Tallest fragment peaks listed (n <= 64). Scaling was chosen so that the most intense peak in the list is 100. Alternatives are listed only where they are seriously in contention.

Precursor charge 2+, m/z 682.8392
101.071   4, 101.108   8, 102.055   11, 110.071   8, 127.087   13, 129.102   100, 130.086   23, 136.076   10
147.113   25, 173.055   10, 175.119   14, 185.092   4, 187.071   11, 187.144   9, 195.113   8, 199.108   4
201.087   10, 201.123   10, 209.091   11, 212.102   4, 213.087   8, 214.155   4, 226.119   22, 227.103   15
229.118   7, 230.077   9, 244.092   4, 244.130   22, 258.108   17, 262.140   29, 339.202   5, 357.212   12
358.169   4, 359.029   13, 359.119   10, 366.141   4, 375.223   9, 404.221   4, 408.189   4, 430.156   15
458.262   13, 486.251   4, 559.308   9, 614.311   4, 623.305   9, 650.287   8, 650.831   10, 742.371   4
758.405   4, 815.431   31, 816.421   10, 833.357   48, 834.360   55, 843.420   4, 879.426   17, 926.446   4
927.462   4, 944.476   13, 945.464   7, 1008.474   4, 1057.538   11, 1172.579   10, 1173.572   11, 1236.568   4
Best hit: KDLEGAQTM[+15.9949]IDK
Certainty: very strong
Mods: oxidation on M9
Chemical formula: C56H97N15O22S
Calculated mass: 1363.6653 Da
Precursor error: -1.1 ppm
Share of listed intensity explained: 50%
Bond coverage: 10 of 11
Species: Phaeodactylum tricornutum
Neutral mass: 1363.664 Da
Annotation:
101.071   4 [imm Q], 101.108   8 [a(1)], 102.055   11 [imm E], 110.071   8 [?], 127.087   13 [?], 129.102   100 [y(1)-H2O], 130.086   23 [y(1)-NH3], 136.076   10 [?]
147.113   25 [y(1)], 173.055   10 [?], 175.119   14 [?], 185.092   4 [?], 187.071   11 [?], 187.144   9 [?], 195.113   8 [?], 199.108   4 [?]
201.087   10 [?], 201.123   10 [?], 209.091   11 [?], 212.102   4 [?], 213.087   8 [?], 214.155   4 [?], 226.119   22 [b(2)-H2O], 227.103   15 [b(2)-NH3]
229.118   7 [?], 230.077   9 [?], 244.092   4 [?], 244.130   22 [b(2)], 258.108   17 [internal-EGA], 262.140   29 [y(2)], 339.202   5 [b(3)-H2O], 357.212   12 [b(3)]
358.169   4 [internal-GAQT], 359.029   13 [?], 359.119   10 [?], 366.141   4 [?], 375.223   9 [y(3)], 404.221   4 [?], 408.189   4 [?], 430.156   15 [?]
458.262   13 [a(4)], 486.251   4 [b(4)], 559.308   9 [y(5)-CH4SO], 614.311   4 [b(6)], 623.305   9 [y(5)], 650.287   8 [?], 650.831   10 [?], 742.371   4 [b(7)]
758.405   4 [y(7)-CH4SO], 815.431   31 [?], 816.421   10 [?], 833.357   48 [?], 834.360   55 [?], 843.420   4 [b(8)], 879.426   17 [y(8)], 926.446   4 [?]
927.462   4 [?], 944.476   13 [?], 945.464   7 [?], 1008.474   4 [y(9)], 1057.538   11 [?], 1172.579   10 [y(11)-CH4SO], 1173.572   11 [y(11)-CH4SO isotope], 1236.568   4 [y(11)]

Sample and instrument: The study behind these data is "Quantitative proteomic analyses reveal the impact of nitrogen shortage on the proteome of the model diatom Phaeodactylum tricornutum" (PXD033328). Source organism: Phaeodactylum tricornutum. The sample: strain: Pt1 CCMP2561; material: cells; time: 7 days. Enzyme used for proteolysis: trypsin. Spectra were acquired by HCD fragmentation; the instrument was Q Exactive HF.